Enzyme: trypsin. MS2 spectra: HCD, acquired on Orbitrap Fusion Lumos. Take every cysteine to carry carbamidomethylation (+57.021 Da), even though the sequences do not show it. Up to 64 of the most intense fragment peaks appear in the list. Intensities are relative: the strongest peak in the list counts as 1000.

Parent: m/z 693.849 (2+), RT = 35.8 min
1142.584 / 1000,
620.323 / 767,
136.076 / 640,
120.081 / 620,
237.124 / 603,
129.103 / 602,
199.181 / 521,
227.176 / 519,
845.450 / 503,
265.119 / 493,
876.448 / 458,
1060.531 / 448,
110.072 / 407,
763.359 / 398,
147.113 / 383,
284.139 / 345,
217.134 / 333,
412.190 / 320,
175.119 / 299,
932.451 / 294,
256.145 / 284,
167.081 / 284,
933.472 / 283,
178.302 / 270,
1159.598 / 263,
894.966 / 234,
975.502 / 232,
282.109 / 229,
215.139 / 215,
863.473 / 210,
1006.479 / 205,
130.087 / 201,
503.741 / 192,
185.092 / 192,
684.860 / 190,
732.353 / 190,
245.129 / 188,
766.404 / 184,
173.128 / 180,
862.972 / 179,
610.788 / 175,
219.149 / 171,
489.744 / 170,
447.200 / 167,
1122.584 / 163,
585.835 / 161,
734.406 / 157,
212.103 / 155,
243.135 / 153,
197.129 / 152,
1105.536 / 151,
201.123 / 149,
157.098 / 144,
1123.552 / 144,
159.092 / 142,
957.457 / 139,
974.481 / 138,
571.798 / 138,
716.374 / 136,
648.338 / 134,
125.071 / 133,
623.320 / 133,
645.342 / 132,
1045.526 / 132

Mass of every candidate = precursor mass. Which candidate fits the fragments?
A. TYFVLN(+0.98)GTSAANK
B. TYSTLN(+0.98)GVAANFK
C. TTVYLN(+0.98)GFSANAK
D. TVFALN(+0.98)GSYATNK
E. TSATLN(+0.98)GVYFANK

A, TYFVLN(+0.98)GTSAANK.

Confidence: 0.95
Peak labels: immonium Y (136.076), immonium F (120.081), a2 (237.124), y1-H2O (129.103), b2 (265.119), y9 (876.448), y8 (763.359), y1 (147.113), b3 (412.190), y10 (975.502), y1-NH3 (130.087), y11 (1122.584), y7 (648.338)